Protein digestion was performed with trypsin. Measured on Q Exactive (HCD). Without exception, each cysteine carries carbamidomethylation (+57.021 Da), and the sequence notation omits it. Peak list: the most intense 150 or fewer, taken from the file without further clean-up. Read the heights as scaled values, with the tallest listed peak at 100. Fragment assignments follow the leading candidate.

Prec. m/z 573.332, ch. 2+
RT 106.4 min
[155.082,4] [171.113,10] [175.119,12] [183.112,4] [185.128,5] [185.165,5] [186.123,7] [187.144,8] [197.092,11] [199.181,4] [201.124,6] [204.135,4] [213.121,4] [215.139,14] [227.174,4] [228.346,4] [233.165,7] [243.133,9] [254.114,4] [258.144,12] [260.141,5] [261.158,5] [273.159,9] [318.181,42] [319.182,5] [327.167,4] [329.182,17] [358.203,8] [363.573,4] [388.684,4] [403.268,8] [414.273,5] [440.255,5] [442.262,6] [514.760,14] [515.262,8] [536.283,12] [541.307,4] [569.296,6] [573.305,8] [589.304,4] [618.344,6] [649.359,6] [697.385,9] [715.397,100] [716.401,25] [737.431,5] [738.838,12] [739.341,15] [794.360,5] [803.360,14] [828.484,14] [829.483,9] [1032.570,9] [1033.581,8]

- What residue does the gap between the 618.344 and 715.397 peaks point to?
  The gap amounts to 97.053; the matching residue is proline (P) at residue mass 97.053.

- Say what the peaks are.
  [(715.397, "y7"), (318.181, "b3"), (716.401, "y7 isotope"), (329.182, "y3-H2O"), (215.139, "int(TI)"), (828.484, "y8"), (258.144, "y2-H2O"), (171.113, "b2"), (1032.570, "y10"), (697.385, "y7-H2O"), (829.483, "y8 isotope"), (358.203, "y7++"), (187.144, "int(TI-CO)"), (1033.581, "y10 isotope"), (233.165, "int(FL-CO)"), (618.344, "y6"), (442.262, "y4-H2O"), (569.296, "int(PGTIAE)"), (319.182, "b3 isotope"), (185.128, "int(IA)"), (261.158, "int(FL)"), (155.082, "int(PG)")]

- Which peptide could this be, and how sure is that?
  LGFLPGTIAEK (prob. 99%)

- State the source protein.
  PhoH-like protein (ENJ61_05170, A0A7C5QIE7), residues 178 to 188.

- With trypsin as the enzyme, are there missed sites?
  None present.

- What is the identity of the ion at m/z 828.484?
  The ion observed at m/z 828.484 is y8. It represents the last 8 residues (LPGTIAEK), charge 1+.

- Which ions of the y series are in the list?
  y6, y7, y8 and y10.